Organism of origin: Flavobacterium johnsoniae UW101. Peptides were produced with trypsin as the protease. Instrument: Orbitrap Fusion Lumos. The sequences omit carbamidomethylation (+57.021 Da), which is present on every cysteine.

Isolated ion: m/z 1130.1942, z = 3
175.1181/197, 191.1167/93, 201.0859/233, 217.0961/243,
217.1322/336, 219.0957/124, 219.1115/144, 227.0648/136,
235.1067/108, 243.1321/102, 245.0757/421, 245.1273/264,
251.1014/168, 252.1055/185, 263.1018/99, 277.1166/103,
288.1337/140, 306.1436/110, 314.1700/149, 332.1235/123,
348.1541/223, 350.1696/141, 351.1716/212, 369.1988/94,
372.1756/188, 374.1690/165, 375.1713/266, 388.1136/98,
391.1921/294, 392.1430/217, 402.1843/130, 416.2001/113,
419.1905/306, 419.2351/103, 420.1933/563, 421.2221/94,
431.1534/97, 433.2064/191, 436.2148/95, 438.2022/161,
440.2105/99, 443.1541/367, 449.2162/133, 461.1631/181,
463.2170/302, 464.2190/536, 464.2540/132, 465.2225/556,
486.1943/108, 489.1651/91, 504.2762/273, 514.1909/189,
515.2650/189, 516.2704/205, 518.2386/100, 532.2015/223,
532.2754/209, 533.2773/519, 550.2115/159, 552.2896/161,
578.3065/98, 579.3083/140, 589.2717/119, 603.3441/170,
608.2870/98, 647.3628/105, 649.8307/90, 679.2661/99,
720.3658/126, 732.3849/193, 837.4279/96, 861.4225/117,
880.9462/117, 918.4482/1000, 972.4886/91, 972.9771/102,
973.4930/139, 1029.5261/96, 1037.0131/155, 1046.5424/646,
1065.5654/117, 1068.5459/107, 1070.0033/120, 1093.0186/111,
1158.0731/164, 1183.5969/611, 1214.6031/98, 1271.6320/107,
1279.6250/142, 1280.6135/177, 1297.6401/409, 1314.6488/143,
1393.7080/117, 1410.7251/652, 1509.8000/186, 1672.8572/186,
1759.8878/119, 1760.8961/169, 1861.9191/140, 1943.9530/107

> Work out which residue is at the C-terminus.
Arginine, written R.

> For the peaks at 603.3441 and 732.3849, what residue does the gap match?
The two peaks differ by 129.0408; this matches glutamate (E), residue mass 129.0426.

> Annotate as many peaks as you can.
175.12 is y_1 | 391.19 is y_3 | 504.28 is y_4 | 603.34 is y_5 | 732.38 is y_6 | 861.42 is y_7 | 918.45 is y_8 | 1046.54 is y_9 | 1183.60 is y_10 | 1297.64 is y_11 | 1410.73 is y_12 | 1509.80 is y_13 | 1672.86 is y_14 | 1759.89 is y_15 | 245.08 is b_2 | 392.14 is b_3 | 550.21 is b_5 | 374.17 is y_3-NH3 | 515.27 is y_9-NH3²⁺ | 1279.63 is y_11-H2O | 1280.61 is y_11-NH3 | 1393.71 is y_12-NH3 | 227.06 is b_2-H2O | 461.16 is b_4-H2O | 532.20 is b_5-H2O | 679.27 is b_6-H2O | 288.13 is int(FSA-H2O) | 306.14 is int(FSA) | 314.17 is int(AEI) | 348.15 is int(FAE) | 350.17 is int(SYV) | 372.18 is int(LEE) | 419.19 is int(AFAE) | 1760.90 is y_15 iso1

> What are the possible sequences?
- EDFSAFAEILEEM[+15.9949]TSYVLNHKGEEVISER (confidence 99%)

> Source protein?
DNA-binding protein (Fjoh_2199, A5FHT6), residues 70 to 98.

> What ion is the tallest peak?
The ion y_8 gives the peak at m/z 918.4482; it corresponds to the last 8 residues (GEEVISER), charge 1+.